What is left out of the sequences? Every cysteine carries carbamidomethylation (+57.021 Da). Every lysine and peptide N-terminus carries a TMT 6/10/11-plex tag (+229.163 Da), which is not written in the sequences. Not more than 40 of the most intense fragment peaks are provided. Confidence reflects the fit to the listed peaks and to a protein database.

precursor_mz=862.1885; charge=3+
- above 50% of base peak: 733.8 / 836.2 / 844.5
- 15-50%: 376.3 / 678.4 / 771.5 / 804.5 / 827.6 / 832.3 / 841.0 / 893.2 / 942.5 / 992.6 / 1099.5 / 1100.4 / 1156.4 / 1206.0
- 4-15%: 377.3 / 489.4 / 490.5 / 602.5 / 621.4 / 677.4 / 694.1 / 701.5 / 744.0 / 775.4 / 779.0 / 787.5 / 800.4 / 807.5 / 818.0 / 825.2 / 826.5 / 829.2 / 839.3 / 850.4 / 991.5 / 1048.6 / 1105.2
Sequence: KGTMTTGHNVADLVVILK
Match probability: 0.99
Elemental formula: C107[13C]12H205N26[15N]3O31S; Mass error: +1.8 ppm; Protein: Interleukin enhancer-binding factor 2 (ILF2, Q12905); Precursor neutral mass: 2583.544 Da
Fragment annotation: 836.2 (b(12)++), 827.6 (b(12)-H2O++), 942.5 (b(14)++), 1099.5 (y(8)), 804.5 (y(13)++), 376.3 (y(1)), 893.2 (b(13)++), 1100.4 (y(8) 13C), 992.6 (b(15)++), 701.5 (y(4)), 489.4 (y(2)), 694.1 (b(9)++), 1105.2 (b(17)++), 1048.6 (b(16)++), 602.5 (y(3)), 800.4 (y(5)), 779.0 (b(11)++)

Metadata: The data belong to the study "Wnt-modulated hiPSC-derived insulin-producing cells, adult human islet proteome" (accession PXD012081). Sample from Homo sapiens. Digestion enzyme: trypsin. How were the spectra acquired? On Orbitrap Fusion, using CID. Fragment tolerance: 0.5 m/z.